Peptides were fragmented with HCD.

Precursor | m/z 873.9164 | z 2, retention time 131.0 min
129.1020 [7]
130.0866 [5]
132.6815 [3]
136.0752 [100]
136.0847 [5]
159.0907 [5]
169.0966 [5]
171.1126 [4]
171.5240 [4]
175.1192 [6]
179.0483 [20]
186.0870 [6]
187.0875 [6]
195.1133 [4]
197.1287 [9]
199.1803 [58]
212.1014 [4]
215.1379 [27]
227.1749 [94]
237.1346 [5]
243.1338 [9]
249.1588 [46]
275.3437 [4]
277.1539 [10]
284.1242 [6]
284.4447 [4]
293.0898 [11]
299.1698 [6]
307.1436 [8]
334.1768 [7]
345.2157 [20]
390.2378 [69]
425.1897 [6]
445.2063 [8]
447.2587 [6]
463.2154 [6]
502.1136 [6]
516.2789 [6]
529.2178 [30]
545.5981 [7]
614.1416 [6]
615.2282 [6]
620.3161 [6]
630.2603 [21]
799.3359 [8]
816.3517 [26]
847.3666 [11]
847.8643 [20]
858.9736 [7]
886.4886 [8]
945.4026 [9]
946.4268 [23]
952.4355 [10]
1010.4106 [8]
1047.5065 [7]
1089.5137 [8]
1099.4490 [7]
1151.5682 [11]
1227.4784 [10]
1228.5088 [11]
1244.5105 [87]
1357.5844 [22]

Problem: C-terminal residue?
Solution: C = cysteine.

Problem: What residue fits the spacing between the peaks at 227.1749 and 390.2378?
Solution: The step is 163.0629; tyrosine (Y) has residue mass 163.0633 and matches it.

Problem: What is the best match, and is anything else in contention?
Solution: LLYIGQNEWTHVNC[Carbamidomethyl]
Chance of being right: 99%
Alternatives: none found

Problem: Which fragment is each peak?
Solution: [(136.0752, "immonium Y"), (227.1749, "b2+"), (1244.5105, "y10+"), (390.2378, "b3+"), (199.1803, "a2+"), (249.1588, "internal-LY-CO"), (529.2178, "y4+"), (816.3517, "y6+"), (1357.5844, "y11+"), (630.2603, "y5+"), (179.0483, "y1+"), (293.0898, "y2+"), (277.1539, "internal-LY"), (1227.4784, "y10-NH3+"), (334.1768, "internal-YIG"), (425.1897, "internal-WTH"), (447.2587, "internal-LYIG"), (186.0870, "internal-GQ"), (299.1698, "internal-IGQ"), (159.0907, "immonium W"), (237.1346, "internal-HV"), (171.1126, "internal-IG")]

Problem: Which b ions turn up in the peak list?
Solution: b2 and b3.

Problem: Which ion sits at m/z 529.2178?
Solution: The identity of the m/z 529.2178 peak is y4+: the last 4 residues (HVNC), charge 1+.

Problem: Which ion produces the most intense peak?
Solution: The peak at m/z 136.0752 belongs to immonium Y, i.e. the immonium ion of tyrosine.